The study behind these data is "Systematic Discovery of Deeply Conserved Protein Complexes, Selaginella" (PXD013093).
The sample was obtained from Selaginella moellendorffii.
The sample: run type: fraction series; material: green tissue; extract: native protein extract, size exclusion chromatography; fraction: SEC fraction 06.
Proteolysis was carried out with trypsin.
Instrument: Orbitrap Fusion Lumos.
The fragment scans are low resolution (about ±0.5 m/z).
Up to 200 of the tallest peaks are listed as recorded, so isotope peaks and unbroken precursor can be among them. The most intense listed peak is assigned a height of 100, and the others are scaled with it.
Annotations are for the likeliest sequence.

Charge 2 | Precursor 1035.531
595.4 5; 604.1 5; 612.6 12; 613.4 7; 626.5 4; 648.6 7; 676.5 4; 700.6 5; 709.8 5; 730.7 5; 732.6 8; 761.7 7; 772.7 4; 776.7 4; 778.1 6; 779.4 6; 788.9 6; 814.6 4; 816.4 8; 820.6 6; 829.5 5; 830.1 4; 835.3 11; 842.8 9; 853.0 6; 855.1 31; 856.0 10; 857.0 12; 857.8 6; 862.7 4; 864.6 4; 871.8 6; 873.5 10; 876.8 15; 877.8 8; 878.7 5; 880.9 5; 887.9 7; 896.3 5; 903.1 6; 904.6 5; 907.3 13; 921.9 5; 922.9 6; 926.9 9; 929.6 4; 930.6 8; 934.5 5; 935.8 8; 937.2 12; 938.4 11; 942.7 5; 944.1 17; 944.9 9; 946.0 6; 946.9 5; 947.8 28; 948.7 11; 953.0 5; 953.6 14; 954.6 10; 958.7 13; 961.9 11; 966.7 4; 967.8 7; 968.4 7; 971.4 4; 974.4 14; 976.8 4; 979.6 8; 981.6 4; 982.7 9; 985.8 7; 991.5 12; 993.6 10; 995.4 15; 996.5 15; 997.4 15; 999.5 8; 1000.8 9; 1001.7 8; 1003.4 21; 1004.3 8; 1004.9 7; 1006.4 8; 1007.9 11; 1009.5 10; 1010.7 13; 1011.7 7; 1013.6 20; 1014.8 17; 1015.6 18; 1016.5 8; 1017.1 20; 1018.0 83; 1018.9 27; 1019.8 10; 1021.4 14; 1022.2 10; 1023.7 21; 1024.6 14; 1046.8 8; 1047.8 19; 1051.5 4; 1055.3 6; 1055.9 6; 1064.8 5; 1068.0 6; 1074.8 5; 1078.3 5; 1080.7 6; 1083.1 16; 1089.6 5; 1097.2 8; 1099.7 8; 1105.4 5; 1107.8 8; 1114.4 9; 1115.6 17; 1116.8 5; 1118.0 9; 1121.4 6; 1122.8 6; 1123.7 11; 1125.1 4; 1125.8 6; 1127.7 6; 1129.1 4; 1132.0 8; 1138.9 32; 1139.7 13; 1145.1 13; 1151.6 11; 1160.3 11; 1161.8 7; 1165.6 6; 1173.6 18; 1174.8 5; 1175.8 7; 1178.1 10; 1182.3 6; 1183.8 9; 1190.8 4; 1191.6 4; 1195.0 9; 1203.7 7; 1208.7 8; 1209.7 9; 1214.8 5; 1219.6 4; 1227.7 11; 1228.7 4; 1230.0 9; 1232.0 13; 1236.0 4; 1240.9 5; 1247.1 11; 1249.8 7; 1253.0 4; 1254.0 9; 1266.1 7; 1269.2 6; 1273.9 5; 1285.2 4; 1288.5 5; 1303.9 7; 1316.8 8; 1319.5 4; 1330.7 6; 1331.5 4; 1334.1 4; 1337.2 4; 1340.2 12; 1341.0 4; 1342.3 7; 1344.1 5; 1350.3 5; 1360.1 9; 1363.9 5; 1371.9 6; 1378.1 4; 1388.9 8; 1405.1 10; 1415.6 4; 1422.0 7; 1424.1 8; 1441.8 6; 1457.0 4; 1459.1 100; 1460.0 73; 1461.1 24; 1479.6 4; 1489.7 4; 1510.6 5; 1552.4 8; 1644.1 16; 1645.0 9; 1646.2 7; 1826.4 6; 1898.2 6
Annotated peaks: 648.6 [y5], 761.7 [y6 +I], 876.8 [y7 +D], 947.8 [y8 +A], 1046.8 [y9 +V], 1459.1 [y13], 1644.1 [y15 +GQ], 612.6 [b6], 709.8 [b7 +P], 1123.7 [b11], 1195.0 [b12 +A], 1405.1 [b14-H2O], 877.8 [y7 isotope], 948.7 [y8 isotope], 1460.0 [y13 isotope], 1645.0 [y15 isotope]
ID: IAIEGQPDSIVADIENMVR
Estimated confidence: good, 90%
Other candidates: none
Modified residues: none; Monoisotopic mass: 2069.0463 Da; Bonds covered: 8 of 18; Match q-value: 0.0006; Neutral mass: 2069.047 Da; Residues whose order the peaks leave open: I1-E4, G5-Q6, D8-I10, E15-R19